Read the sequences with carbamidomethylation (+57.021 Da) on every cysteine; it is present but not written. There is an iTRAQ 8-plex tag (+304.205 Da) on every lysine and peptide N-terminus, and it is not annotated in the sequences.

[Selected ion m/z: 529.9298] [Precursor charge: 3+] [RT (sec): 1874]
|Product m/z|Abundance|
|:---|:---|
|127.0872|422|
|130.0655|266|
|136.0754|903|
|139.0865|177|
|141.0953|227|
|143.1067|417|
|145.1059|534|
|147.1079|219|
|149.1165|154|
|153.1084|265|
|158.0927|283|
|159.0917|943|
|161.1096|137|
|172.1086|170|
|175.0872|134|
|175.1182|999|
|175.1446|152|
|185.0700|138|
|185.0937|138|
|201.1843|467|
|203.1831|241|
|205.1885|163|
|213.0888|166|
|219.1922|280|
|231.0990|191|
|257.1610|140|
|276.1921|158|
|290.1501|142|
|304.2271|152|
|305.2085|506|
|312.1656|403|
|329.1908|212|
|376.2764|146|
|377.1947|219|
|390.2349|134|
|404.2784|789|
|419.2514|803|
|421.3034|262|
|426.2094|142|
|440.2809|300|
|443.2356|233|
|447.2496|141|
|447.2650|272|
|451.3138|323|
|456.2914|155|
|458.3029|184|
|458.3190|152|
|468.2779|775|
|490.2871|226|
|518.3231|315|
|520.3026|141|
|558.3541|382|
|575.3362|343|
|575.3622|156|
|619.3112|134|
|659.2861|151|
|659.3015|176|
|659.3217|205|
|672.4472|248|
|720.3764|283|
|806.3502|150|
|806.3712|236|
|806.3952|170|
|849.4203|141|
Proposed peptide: YWQFSENPGR
Certainty: confident
Modified residues: only the fixed ones
Formula: C66[13C]7H102N19[15N]O20
Theoretical neutral mass: 1586.7784 Da
Mass error: -6.8 ppm
Residues the ladder does not order: W2-Q3, S5-E6, P8-G9
Peak identities: y1 (175.1182), y3 (329.1908), y4 (443.2356), y6 (659.3015), y7 (806.3712), b1 (468.2779), y1-NH3 (158.0927), y3-NH3 (312.1656), y4-NH3 (426.2094), a1 (440.2809), immonium Y (136.0754), immonium W (159.0917), cleaved tag (305.2085)

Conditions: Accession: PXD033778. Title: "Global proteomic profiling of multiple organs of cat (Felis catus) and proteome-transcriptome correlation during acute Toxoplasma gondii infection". The sample originates from Felis catus. Protease used: trypsin. MS/MS acquired on TripleTOF 5600.